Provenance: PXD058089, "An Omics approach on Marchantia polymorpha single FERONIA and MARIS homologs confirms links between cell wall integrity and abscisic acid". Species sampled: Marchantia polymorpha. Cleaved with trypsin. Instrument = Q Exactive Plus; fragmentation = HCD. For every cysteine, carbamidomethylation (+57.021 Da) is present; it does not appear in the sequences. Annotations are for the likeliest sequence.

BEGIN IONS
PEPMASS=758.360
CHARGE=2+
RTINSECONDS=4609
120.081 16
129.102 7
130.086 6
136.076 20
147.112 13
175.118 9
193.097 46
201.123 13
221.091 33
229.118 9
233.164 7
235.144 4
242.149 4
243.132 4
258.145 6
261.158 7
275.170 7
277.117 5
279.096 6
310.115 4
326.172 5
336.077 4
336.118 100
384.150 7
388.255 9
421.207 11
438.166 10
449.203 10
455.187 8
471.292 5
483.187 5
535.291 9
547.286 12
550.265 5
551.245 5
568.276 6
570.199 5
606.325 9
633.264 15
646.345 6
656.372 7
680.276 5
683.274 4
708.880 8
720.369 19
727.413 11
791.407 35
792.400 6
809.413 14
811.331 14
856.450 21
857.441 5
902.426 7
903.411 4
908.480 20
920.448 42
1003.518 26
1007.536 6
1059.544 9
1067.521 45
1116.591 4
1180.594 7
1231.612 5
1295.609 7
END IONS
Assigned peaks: immonium F (120.08) | y1-H2O (129.10) | y1-NH3 (130.09) | immonium Y (136.08) | y1 (147.11) | a2 (193.10) | DL-CO internal (201.12) | b2 (221.09) | DL internal (229.12) | LF-CO internal (233.16) | LQ internal (242.15) | y2-NH3 (258.15) | LF internal (261.16) | y2 (275.17) | FE internal (277.12) | YD internal (279.10) | b3 (336.12) | y3 (388.26) | a4 (421.21) | b4 (449.20) | y4-CH4SO (471.29) | y4 (535.29) | y5 (606.33) | y6-CH4SO (656.37) | y6 (720.37) | y7-CH4SO (727.41) | y7 (791.41) | y8-CH4SO (856.45) | y8 (920.45) | y9-CH4SO (1003.52) | y9 (1067.52) | y10 (1180.59)
Putative IDs:
  GYDLFEANAM(+15.99)LQK (confidence 99%)
PTMs: oxidation on M10
Monoisotopic mass: 1514.7075 Da
Explained intensity: 71%
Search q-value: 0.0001
Measured neutral mass: 1514.705 Da
Stretches of unproven order: G1-Y2